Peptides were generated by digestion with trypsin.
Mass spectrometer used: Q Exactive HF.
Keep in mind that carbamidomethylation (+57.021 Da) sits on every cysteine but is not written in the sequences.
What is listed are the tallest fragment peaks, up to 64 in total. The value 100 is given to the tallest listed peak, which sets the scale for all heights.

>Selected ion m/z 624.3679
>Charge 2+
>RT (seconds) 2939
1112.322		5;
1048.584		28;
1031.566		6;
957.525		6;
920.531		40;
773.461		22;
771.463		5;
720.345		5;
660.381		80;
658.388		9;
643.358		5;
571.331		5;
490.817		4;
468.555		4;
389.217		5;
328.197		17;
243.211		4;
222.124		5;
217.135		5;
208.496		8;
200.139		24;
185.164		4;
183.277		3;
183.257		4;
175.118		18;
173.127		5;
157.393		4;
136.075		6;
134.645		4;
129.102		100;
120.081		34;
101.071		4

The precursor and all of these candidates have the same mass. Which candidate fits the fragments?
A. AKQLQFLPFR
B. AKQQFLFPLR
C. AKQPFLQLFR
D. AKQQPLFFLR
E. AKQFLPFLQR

Answer: E, AKQFLPFLQR. Matches (b and y ions) = 5 for A, 5 for B, 5 for C, 5 for D and 7 for E.

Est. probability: 99%
Matched peaks:
660.381 → y5
920.531 → y7
120.081 → Imm-F
1048.584 → y8
200.139 → b2
773.461 → y6
175.118 → y1
328.197 → b3
1031.566 → y8-NH3
643.358 → y5-NH3
389.217 → int. QFL
101.071 → Imm-Q